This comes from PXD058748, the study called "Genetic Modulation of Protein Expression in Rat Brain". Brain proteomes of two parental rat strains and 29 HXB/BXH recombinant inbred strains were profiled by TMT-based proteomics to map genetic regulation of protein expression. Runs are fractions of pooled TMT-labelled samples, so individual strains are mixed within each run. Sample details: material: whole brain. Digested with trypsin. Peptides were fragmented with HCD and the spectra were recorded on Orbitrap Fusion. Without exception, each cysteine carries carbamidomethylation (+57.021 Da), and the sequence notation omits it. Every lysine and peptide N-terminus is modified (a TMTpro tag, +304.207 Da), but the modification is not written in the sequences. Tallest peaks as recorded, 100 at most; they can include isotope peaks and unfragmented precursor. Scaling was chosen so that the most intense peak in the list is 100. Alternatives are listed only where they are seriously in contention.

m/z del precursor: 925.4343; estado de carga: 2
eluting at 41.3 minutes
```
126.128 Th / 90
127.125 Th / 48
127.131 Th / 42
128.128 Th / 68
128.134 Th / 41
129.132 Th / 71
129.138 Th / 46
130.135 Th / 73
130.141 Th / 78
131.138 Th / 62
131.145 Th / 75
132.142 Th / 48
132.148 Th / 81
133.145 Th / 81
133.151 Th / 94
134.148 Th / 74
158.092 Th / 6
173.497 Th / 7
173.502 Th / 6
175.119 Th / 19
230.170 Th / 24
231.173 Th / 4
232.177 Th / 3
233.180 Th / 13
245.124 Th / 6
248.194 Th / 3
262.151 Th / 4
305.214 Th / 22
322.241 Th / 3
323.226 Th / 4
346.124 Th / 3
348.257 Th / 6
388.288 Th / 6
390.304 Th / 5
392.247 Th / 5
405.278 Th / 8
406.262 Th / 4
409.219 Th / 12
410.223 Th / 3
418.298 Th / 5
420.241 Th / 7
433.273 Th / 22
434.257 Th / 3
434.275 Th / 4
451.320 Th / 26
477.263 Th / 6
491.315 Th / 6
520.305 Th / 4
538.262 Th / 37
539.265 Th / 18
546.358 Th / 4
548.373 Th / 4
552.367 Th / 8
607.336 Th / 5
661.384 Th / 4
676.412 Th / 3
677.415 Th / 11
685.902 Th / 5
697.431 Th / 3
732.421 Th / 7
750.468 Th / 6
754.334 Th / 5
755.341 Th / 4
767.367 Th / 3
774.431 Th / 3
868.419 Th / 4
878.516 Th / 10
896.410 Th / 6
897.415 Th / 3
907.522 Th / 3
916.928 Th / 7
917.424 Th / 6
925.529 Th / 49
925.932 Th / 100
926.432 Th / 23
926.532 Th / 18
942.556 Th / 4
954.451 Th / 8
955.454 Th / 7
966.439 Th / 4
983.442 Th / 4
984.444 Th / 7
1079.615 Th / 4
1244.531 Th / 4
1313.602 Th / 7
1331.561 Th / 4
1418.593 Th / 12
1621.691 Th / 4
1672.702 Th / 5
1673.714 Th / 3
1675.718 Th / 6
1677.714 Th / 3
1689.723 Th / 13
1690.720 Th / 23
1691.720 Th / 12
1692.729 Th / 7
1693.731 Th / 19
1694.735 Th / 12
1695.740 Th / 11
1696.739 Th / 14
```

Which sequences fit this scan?
QSSCESITDEFSR
Estimated probability: 99%
Close rivals: none

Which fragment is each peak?
reporter ion 126.128, reporter ion 127.125, reporter ion 127.131, reporter ion 128.128, reporter ion 128.134, reporter ion 129.132, reporter ion 129.138, reporter ion 130.135, reporter ion 130.141, reporter ion 131.138, reporter ion 131.145, reporter ion 132.142, reporter ion 132.148, reporter ion 133.145, reporter ion 133.151, reporter ion 134.148, y1-NH3 158.092, y1 175.119, y2-NH3 245.124, y2 262.151, cleaved tag 305.214, TDE internal 346.124, a1 405.278, y3 409.219, y3 13C 410.223, b1 433.273, b1 13C 434.275, b2 520.305, y4 538.262, y4 13C 539.265, b3 607.336, y6 754.334, y6 13C 755.341, b4 767.367, a5 868.419, b5 896.410, b5 13C 897.415, y8 954.451, y8 13C 955.454, b6 983.442

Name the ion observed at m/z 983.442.
What appears at m/z 983.442 is b6, namely the first 6 residues (QSSCES), charge 1+.